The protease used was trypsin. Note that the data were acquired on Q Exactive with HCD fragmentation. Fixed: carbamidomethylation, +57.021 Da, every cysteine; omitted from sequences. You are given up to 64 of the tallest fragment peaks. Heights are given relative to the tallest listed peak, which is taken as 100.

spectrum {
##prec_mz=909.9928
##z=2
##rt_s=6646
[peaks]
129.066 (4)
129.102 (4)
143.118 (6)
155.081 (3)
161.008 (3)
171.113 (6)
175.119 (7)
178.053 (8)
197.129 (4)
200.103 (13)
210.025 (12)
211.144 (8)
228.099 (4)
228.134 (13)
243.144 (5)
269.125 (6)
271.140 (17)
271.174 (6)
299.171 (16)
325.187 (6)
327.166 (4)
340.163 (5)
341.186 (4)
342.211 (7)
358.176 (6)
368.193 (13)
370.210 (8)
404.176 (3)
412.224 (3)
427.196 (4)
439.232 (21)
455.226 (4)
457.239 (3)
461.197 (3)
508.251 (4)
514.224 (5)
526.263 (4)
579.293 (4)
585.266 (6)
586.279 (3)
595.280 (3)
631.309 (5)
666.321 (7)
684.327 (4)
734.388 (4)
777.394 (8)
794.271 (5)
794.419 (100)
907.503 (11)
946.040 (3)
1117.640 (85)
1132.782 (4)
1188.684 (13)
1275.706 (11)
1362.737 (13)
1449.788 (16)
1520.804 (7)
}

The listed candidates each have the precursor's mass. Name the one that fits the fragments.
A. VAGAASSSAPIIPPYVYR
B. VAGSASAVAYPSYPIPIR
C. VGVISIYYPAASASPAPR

Best fit: A
Matches (b and y ions) = 15 for A, 4 for B and 1 for C.

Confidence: 99%
Peak labels:
129.066: int(AG)
143.118: a2+
171.113: b2+
175.119: y1+
200.103: int(AGA)
211.144: int(PI)
228.134: b3+
271.140: int(AGAA)
271.174: a4+
299.171: b4+
342.211: a5+
358.176: int(PPY)
370.210: b5+
439.232: b6-H2O+
457.239: b6+
526.263: b7-H2O+
631.309: b8+
684.327: b9-H2O+
777.394: y6-NH3+
794.419: y6+
907.503: y7+
1117.640: y9+
1188.684: y10+
1275.706: y11+
1362.737: y12+
1449.788: y13+
1520.804: y14+